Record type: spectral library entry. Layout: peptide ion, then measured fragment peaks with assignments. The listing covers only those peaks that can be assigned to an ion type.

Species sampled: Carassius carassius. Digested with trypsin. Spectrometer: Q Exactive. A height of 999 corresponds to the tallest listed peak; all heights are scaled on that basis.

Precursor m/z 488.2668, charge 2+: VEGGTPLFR
- Mz: 175.119, h: 126, ann: y1
- Mz: 201.123, h: 214, ann: a2
- Mz: 229.118, h: 90, ann: b2
- Mz: 532.324, h: 156, ann: y4
- Mz: 633.369, h: 30, ann: y5
- Mz: 690.396, h: 35, ann: y6
- Mz: 747.414, h: 999, ann: y7
- Mz: 858.451, h: 36, ann: y8-H2O
ID confidence: 0.99

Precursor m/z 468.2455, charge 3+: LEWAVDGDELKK
- Mz: 159.091, h: 536, ann: imm. W
- Mz: 215.138, h: 734, ann: a2
- Mz: 230.128, h: 151, ann: WA-CO internal
- Mz: 243.133, h: 238, ann: b2
- Mz: 258.123, h: 260, ann: WA internal
- Mz: 275.208, h: 138, ann: y2
- Mz: 388.287, h: 109, ann: y3
- Mz: 487.756, h: 66, ann: y9²⁺
- Mz: 500.250, h: 65, ann: b4
- Mz: 517.334, h: 77, ann: y4
- Mz: 580.805, h: 77, ann: y10²⁺
- Mz: 689.375, h: 374, ann: y6
- Mz: 804.405, h: 999, ann: y7
- Mz: 903.479, h: 826, ann: y8
- Mz: 974.508, h: 576, ann: y9
ID confidence: 0.99

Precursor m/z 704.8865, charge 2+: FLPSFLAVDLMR
- Mz: 157.097, h: 88, ann: PS-CO internal
- Mz: 167.082, h: 76, ann: PS-H2O internal
- Mz: 175.119, h: 61, ann: y1
- Mz: 185.092, h: 120, ann: PS internal
- Mz: 233.165, h: 248, ann: a2
- Mz: 261.160, h: 80, ann: b2
- Mz: 289.133, h: 10, ann: y2-NH3
- Mz: 306.158, h: 23, ann: y2
- Mz: 314.150, h: 207, ann: PSF-H2O internal
- Mz: 332.161, h: 196, ann: PSF internal
- Mz: 417.250, h: 88, ann: a4
- Mz: 419.244, h: 233, ann: y3
- Mz: 427.231, h: 16, ann: b4-H2O
- Mz: 445.244, h: 76, ann: b4
- Mz: 516.282, h: 55, ann: PSFLA internal
- Mz: 534.270, h: 164, ann: y4
- Mz: 633.339, h: 336, ann: y5
- Mz: 817.460, h: 523, ann: y7
- Mz: 964.528, h: 587, ann: y8
- Mz: 1033.557, h: 34, ann: y9-H2O
- Mz: 1051.561, h: 564, ann: y9
- Mz: 1131.593, h: 12, ann: y10-NH3
- Mz: 1148.614, h: 999, ann: y10
ID confidence: 0.99

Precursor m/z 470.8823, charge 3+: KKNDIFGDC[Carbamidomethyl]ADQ
- Mz: 245.075, h: 203, ann: y2-NH3
- Mz: 262.101, h: 97, ann: y2
- Mz: 320.124, h: 128, ann: FGD internal
- Mz: 333.085, h: 86, ann: GDC[Carbamidomethyl] internal
- Mz: 343.160, h: 96, ann: NDI internal
- Mz: 347.102, h: 231, ann: DC[Carbamidomethyl]A internal
- Mz: 486.270, h: 160, ann: b4
- Mz: 531.240, h: 100, ann: b9-NH3²⁺
- Mz: 575.271, h: 90, ann: b10²⁺
- Mz: 599.352, h: 239, ann: b5
- Mz: 746.421, h: 266, ann: b6
- Mz: 803.436, h: 111, ann: b7
- Mz: 918.467, h: 999, ann: b8
- Mz: 1050.502, h: 342, ann: a9
- Mz: 1078.498, h: 472, ann: b9
- Mz: 1264.562, h: 802, ann: b11
ID confidence: 0.99